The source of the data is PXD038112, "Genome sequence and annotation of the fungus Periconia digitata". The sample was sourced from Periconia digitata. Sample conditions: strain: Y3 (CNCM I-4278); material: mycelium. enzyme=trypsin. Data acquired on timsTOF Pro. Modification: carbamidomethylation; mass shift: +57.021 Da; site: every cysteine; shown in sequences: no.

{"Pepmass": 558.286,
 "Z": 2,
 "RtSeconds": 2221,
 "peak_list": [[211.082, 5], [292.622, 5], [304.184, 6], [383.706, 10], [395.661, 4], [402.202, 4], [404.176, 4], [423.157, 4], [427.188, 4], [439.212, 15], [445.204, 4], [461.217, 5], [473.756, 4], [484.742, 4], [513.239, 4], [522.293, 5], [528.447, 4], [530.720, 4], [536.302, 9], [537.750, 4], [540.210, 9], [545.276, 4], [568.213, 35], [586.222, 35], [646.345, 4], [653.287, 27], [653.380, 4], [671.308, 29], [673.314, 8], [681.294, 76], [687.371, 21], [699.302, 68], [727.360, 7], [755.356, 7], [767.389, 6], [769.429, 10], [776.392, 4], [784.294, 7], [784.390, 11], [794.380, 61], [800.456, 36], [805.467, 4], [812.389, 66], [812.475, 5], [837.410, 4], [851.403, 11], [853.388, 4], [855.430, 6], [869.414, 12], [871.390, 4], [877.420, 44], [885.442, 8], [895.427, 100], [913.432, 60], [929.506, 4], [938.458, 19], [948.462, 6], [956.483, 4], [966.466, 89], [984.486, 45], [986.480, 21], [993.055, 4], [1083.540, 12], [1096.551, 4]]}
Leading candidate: EGFDHLITAL (0.99)
Chemical formula: C51H78N12O16 | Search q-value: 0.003 | From protein: Hydroxyquinol 1,2-dioxygenase (PDIGIT_LOCUS13501, A0A9W4XTQ8) | Protein positions: 230-239 | Measured neutral mass: 1114.557 Da
Ion assignments: y3 = 304.184, int(FDHL) = 513.239, b5-H2O = 568.213, b5 = 586.222, a6 = 671.308, b6-H2O = 681.294, b6 = 699.302, a7 = 784.390, b7-H2O = 794.380, b7 = 812.389, a8 = 885.442, b8-H2O = 895.427, b8 = 913.432, y8 = 929.506, a9 = 956.483, b9-H2O = 966.466, b9 = 984.486